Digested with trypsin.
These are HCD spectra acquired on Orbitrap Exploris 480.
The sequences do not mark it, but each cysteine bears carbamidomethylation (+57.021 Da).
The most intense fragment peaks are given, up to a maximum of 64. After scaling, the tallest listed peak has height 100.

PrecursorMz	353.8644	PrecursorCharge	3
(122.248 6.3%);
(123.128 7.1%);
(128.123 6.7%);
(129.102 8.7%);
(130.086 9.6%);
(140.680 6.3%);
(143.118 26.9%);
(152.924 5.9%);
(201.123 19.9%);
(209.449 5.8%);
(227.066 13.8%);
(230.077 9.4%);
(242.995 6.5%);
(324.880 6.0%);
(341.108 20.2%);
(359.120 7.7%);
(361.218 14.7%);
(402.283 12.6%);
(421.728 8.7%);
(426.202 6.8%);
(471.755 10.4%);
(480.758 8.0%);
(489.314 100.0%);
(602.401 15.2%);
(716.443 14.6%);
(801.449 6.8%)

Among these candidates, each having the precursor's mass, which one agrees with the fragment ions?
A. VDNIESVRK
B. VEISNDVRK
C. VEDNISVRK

C
b and y ion matches: 3 for A, 2 for B and 5 for C.

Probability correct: 99%
Assigned peaks: 402.283 [y3 +VRK]; 489.314 [y4 +S]; 602.401 [y5 +I]; 716.443 [y6 +N]; 480.758 [y8++ +ED]; 129.102 [y1-H2O]; 130.086 [y1-NH3]; 471.755 [y8-H2O++]; 201.123 [a2]; 230.077 [DN internal]; 341.108 [EDN-H2O internal]; 359.120 [EDN internal]